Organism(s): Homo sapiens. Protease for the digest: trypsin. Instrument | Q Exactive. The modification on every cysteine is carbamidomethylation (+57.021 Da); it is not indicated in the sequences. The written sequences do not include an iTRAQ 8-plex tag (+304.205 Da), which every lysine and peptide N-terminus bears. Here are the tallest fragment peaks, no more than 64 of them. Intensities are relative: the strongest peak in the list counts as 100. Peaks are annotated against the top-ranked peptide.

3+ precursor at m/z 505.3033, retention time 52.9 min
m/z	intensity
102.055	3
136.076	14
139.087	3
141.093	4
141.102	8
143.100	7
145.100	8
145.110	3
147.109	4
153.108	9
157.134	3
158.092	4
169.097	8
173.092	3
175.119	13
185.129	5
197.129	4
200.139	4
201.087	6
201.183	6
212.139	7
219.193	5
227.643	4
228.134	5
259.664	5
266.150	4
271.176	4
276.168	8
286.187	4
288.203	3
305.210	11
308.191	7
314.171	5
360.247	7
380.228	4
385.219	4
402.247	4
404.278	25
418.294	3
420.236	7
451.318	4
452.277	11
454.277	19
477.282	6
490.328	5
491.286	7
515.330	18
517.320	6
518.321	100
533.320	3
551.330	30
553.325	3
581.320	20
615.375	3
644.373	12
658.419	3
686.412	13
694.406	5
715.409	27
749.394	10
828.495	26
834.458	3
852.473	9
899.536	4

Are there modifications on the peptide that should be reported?
No, nothing to report.

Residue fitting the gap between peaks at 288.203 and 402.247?
Subtraction gives 114.044, which matches the residue mass of asparagine (N) (114.043).

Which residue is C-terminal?
It is arginine (R).

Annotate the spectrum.
175.12 is y1; 288.20 is y2; 402.25 is y3; 515.33 is y4; 644.37 is y5; 715.41 is y6; 828.50 is y7; 899.54 is y8; 404.28 is b1; 518.32 is b2; 615.38 is b3; 686.41 is b4; 158.09 is y1-NH3; 271.18 is y2-NH3; 385.22 is y3-NH3; 490.33 is a2; 658.42 is a4; 141.10 is internal-PA-CO; 157.13 is internal-AL-CO; 169.10 is internal-PA; 173.09 is internal-AE-CO; 185.13 is internal-AL; 200.14 is internal-LN-CO; 201.09 is internal-AE; 228.13 is internal-LN; 314.17 is internal-LAE; 102.06 is Imm-E

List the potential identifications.
VNPALAELNLR (99%)

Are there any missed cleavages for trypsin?
No missed sites.

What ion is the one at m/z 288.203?
The m/z 288.203 peak is y2, meaning the last 2 residues (LR), charge 1+.

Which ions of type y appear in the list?
y1, y2, y3, y4, y5, y6, y7 and y8.